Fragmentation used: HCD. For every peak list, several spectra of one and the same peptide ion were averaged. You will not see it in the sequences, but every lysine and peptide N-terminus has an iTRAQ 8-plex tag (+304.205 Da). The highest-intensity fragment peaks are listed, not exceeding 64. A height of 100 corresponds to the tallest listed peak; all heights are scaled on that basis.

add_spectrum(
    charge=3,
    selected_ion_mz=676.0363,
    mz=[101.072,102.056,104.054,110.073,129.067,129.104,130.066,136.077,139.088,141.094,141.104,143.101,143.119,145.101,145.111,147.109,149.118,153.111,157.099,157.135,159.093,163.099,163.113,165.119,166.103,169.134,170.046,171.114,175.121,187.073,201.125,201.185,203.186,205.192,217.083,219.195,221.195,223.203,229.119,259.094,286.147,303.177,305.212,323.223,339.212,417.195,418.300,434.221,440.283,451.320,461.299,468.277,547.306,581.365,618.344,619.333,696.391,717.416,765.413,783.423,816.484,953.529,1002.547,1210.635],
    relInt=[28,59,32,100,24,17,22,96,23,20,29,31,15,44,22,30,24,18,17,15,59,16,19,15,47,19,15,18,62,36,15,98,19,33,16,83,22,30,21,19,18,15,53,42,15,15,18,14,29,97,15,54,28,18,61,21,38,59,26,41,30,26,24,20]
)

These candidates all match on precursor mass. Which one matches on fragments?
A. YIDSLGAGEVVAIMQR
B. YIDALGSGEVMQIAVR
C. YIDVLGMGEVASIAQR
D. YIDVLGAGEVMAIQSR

A.

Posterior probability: 99%
Ion assignments: 175.121 -> y1; 303.177 -> y2; 434.221 -> y3; 547.306 -> y4; 618.344 -> y5; 717.416 -> y6; 816.484 -> y7; 1002.547 -> y9; 468.277 -> b1; 581.365 -> b2; 696.391 -> b3; 783.423 -> b4; 953.529 -> b6; 1210.635 -> b9; 417.195 -> y3-NH3; 765.413 -> b4-H2O; 440.283 -> a1; 101.072 -> Q immonium; 102.056 -> E immonium; 104.054 -> M immonium; 136.077 -> Y immonium; 305.212 -> cleaved tag